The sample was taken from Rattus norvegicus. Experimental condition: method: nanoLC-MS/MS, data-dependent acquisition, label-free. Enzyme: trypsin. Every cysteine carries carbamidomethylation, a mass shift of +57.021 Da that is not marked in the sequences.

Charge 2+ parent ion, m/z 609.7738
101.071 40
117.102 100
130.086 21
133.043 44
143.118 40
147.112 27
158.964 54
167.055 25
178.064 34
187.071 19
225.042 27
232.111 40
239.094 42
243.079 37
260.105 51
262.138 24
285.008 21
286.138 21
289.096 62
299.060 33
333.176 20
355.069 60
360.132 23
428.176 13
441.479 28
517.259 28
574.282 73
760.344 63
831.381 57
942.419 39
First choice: VCQAGEGPSADK (99%)
Mods: only the fixed ones | Formula: C48H79N15O20S | Matched intensity: 47% | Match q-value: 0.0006 | From protein: Polymeric immunoglobulin receptor (Pigr, P15083) | Precursor neutral mass: 1217.533 Da | Order not shown by the fragments: V1-C2, G5-E6, P8-S9
Peak assignments: 574.282 [y6], 760.344 [y8], 831.381 [y9], 260.105 [b2], 133.043 [immonium C(cam)], 232.111 [a2], 101.071 [immonium Q], 942.419 [y10-NH3], 517.259 [y5], 147.112 [y1], 262.138 [y2], 360.132 [int CQA], 130.086 [y1-NH3], 333.176 [y3]